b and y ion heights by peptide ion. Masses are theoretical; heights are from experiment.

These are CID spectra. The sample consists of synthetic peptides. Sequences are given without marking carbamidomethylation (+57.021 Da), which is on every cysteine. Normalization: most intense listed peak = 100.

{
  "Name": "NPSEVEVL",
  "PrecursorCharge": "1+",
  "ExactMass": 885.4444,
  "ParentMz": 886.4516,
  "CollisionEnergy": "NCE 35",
  "mzs": [428.178,527.246,656.289,675.356,755.357,772.409],
  "intensities": [7.00,14.00,41.99,1.00,100.00,5.00],
  "annotation": ["b4","b5","b6","y6","b7","y7"]
}

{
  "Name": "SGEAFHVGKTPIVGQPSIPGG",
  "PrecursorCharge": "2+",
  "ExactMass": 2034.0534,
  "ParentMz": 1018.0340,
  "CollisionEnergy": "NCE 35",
  "mzs": [527.282,629.268,712.362,728.336,754.896,772.433,785.358,803.423,811.431,845.967,846.939,881.486,903.481,913.453,952.007,980.518,1122.615,1224.637,1307.732,1323.706,1380.727,1406.800,1508.786,1805.954],
  "intensities": [8.00,4.00,1.00,12.00,9.00,2.00,2.00,2.00,6.00,1.00,6.00,4.00,100.00,3.00,1.00,3.00,1.00,5.00,7.00,12.00,2.00,2.00,17.00,3.00],
  "annotation": ["y6","b6","y8","b7","b15²⁺","y16²⁺","b8","b16²⁺","y9","y17²⁺","b17²⁺","y18²⁺","b18²⁺","b9","b19²⁺","b20²⁺","y12","b12","y14","b13","b14","y15","b15","b18"]
}

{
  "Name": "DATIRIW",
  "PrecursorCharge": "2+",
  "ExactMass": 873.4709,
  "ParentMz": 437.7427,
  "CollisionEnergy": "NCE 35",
  "mzs": [187.071,205.097,288.119,318.181,344.711,401.203,474.282,557.304,587.366,670.388,688.414],
  "intensities": [36.35,45.46,45.46,27.27,45.46,18.18,54.54,18.18,72.71,54.54,100.00],
  "annotation": ["b2","y1","b3","y2","y5²⁺","b4","y3","b5","y4","b6","y5"]
}

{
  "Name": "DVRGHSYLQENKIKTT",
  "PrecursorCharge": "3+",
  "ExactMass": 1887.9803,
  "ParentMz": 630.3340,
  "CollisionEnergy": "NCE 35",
  "mzs": [221.113,231.650,326.662,349.208,371.204,408.193,462.292,464.735,481.269,528.765,537.811,565.284,590.387,593.286,619.343,650.307,652.316,662.859,704.430,714.355,759.899,770.897,815.379,833.473,834.944,837.950,885.468,887.484,928.464,961.531,1056.522,1074.615],
  "intensities": [4.00,1.33,1.33,4.00,2.67,12.00,4.00,17.33,4.00,17.33,8.00,10.67,100.00,20.00,12.00,5.33,6.67,4.00,9.33,12.00,2.67,43.99,13.33,9.33,97.31,1.33,5.33,1.33,5.33,5.33,1.33,4.00],
  "annotation": ["y2","y4²⁺","b6²⁺","y3","b3","b7²⁺","y4","b8²⁺","y8²⁺","b9²⁺","y9²⁺","b5","y5","b10²⁺","y10²⁺","b11²⁺","b6","y11²⁺","y6","b12²⁺","y13²⁺","b13²⁺","b7","y7","b14²⁺","y14²⁺","b15²⁺","y15²⁺","b8","y8","b9","y9"]
}

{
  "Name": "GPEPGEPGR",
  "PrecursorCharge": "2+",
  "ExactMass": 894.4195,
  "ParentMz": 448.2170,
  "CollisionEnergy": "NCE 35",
  "mzs": [155.081,175.119,284.124,306.659,329.193,371.180,419.706,438.198,458.236,515.257,567.241,612.310,741.353],
  "intensities": [12.00,1.00,36.01,4.00,20.00,3.00,2.00,4.00,2.00,3.00,9.00,100.00,5.00],
  "annotation": ["b2","y1","b3","y6²⁺","y3","y7²⁺","y8²⁺","b5","y4","y5","b6","y6","y7"]
}

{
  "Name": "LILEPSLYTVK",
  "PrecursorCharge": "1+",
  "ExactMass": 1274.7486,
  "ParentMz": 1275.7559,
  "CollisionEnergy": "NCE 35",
  "mzs": [469.302,510.292,623.376,653.387,710.408,766.471,807.461,929.534,936.504,1030.582,1049.588,1129.650,1162.672],
  "intensities": [2.00,12.00,8.00,4.00,2.00,5.00,100.00,9.00,12.00,7.00,25.00,8.00,2.00],
  "annotation": ["b4","y4","y5","b6","y6","b7","y7","b8","y8","b9","y9","b10","y10"]
}

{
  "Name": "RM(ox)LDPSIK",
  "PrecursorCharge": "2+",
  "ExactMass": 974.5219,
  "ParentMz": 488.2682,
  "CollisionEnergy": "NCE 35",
  "mzs": [260.197,280.158,444.282,532.255,716.340,829.424],
  "intensities": [1.00,1.00,100.00,91.99,2.00,4.00],
  "annotation": ["y2","y5²⁺","y4","b4","b6","b7"]
}

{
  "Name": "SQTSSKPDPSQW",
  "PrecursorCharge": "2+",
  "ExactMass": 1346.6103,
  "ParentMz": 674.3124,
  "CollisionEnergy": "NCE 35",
  "mzs": [205.097,216.098,317.146,333.156,358.682,404.178,420.188,472.727,491.210,508.238,517.241,566.767,572.267,619.305,630.796,632.267,716.357,729.320,831.384,857.415,928.437,944.447,1015.469,1031.479,1132.527,1143.528],
  "intensities": [9.00,35.01,18.01,13.00,1.00,15.00,4.00,20.00,20.00,5.00,95.02,13.00,68.99,58.98,3.00,2.00,2.00,100.00,85.99,24.00,18.01,28.00,32.01,50.98,93.99,50.98],
  "annotation": ["y1","b2","b3","y2","b7²⁺","b4","y3","y8²⁺","b5","b10²⁺","y4","y10²⁺","b11²⁺","b6","y11²⁺","y5","b7","y6","b8","y7","b9","y8","b10","y9","y10","b11"]
}

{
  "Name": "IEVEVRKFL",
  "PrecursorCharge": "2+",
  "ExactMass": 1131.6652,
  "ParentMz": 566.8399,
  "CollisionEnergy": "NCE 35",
  "mzs": [243.134,279.170,331.721,342.202,396.242,407.265,427.758,445.777,471.245,501.293,510.298,563.366,662.435,726.414,791.477,854.509,890.546,1001.578,1019.588],
  "intensities": [37.01,10.00,2.00,6.00,3.00,5.00,5.00,100.00,7.00,64.99,58.98,1.00,22.00,5.00,29.00,18.99,50.98,2.00,5.00],
  "annotation": ["b2","y2","y5²⁺","b3","y6²⁺","y3","b7²⁺","y7²⁺","b4","b8²⁺","y8²⁺","y4","y5","b6","y6","b7","y7","b8","y8"]
}

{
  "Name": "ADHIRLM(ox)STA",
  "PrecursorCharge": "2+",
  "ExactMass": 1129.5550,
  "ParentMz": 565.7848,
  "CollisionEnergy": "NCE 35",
  "mzs": [191.103,278.135,324.130,353.703,404.223,425.170,427.221,437.214,470.737,472.753,521.261,530.266,538.254,593.315,694.355,706.399,807.439,853.435,940.467,944.498],
  "intensities": [2.00,4.00,16.00,2.00,3.00,4.00,21.00,11.00,25.00,100.00,68.99,21.00,20.00,12.00,30.00,10.00,25.00,18.01,4.00,2.00],
  "annotation": ["y2","y3","b3","b6²⁺","y7²⁺","y4","b7²⁺","b4","b8²⁺","y8²⁺","b9²⁺","y9²⁺","y5","b5","y6","b6","y7","b7","b8","y8"]
}